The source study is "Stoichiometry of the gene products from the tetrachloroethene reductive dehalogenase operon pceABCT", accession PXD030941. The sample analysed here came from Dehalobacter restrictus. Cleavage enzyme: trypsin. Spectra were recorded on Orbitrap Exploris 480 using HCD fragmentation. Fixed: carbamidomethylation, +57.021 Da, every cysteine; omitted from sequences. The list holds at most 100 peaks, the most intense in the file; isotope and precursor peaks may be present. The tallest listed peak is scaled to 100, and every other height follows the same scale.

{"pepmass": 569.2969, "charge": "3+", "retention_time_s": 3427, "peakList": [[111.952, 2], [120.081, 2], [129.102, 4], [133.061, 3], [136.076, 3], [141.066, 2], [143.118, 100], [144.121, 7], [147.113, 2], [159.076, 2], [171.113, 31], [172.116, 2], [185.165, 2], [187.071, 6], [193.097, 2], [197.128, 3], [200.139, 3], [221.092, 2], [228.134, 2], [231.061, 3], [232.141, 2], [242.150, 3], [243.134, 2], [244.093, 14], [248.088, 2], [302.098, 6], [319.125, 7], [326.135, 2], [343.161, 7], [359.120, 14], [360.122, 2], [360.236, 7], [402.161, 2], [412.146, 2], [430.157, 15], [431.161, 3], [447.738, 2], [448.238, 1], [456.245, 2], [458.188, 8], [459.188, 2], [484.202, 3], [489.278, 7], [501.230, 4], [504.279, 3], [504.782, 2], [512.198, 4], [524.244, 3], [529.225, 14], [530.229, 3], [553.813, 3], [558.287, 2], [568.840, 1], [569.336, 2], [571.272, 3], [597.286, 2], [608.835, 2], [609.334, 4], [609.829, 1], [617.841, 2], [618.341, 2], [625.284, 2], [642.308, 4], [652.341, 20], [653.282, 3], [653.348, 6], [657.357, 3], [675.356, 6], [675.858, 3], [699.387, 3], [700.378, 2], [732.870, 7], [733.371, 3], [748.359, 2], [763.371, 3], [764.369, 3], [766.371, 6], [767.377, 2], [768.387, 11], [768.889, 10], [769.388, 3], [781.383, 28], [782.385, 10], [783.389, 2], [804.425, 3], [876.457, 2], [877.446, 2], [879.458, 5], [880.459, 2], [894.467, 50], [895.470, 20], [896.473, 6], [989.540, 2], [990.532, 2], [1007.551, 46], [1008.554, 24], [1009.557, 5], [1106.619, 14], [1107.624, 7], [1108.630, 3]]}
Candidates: {"GLADDQVILEYEGRK": "secure"}
Formula: C74H120N20O26
Intensity explained: 83%
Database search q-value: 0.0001
Source protein: Ribosome maturation factor RimP (rimP, A0A857DHE4)
Residues: 121-135
Species: Dehalobacter restrictus
Neutral mass: 1704.869 Da
Order not fixed by the main ion series: G1-L2, G13-R14
Peak identities:
129.102	y1-H2O+
136.076	immonium Y
143.118	a2+
144.121	a2+ 13C
147.113	y1+
159.076	AD-CO internal
171.113	b2+
172.116	b2+ 13C
187.071	AD internal
200.139	QV-CO internal
228.134	QV internal
231.061	DD internal
242.150	b3+
243.134	LE internal
244.093	DQ internal
302.098	ADD internal
343.161	DQV internal
359.120	DDQ internal
360.122	DDQ internal 13C
360.236	y3+
430.157	ADDQ internal
431.161	ADDQ internal 13C
447.738	y7++
448.238	y7++ 13C
456.245	DQVI internal
458.188	DDQV internal
459.188	DDQV internal 13C
489.278	y4+
504.279	y8++
504.782	y8++ 13C
553.813	y9++
608.835	y10-H2O++
609.334	y10-NH3++
617.841	y10++
618.341	y10++ 13C
652.341	y5+
653.348	y5+ 13C
675.356	y11++
675.858	y11++ 13C
732.870	y12++
733.371	y12++ 13C
763.371	y6-H2O+
764.369	y6-H2O+ 13C
768.387	y13++
768.889	y13++ 13C
769.388	y13++ 13C2
781.383	y6+
782.385	y6+ 13C
783.389	y6+ 13C2
876.457	y7-H2O+
877.446	y7-NH3+
894.467	y7+
895.470	y7+ 13C
896.473	y7+ 13C2
989.540	y8-H2O+
990.532	y8-NH3+
1007.551	y8+
1008.554	y8+ 13C
1009.557	y8+ 13C2
1106.619	y9+
1107.624	y9+ 13C
1108.630	y9+ 13C2